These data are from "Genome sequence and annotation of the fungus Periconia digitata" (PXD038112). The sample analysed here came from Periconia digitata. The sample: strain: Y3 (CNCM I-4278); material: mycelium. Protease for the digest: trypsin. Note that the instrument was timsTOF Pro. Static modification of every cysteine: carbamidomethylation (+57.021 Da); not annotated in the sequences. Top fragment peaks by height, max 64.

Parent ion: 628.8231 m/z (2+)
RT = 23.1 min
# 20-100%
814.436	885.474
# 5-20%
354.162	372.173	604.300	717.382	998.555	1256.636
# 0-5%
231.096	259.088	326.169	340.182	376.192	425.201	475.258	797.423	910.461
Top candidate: EEIAPIEVSGGR
Confidence: 99%
Other possibilities: n/a
PTMs: none | Calculated monoisotopic mass: 1255.6408 Da | Precursor error: -7.3 ppm | Share of listed intensity explained: 98% | Cleavages seen: 7 of 11 | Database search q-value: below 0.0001 | From protein: acetyl-CoA C-acetyltransferase (PDIGIT_LOCUS2014, A0A9W4U300) | Organism: Periconia digitata | Neutral mass: 1255.632 Da
Annotated peaks:
a2	231.096
b2	259.088
internal PIE	340.182
b3-18	354.162
b3	372.173
y4	376.192
b4-18	425.201
y5	475.258
y6	604.300
y7	717.382
y8	814.436
y9	885.474
y10	998.555
precursor	1256.636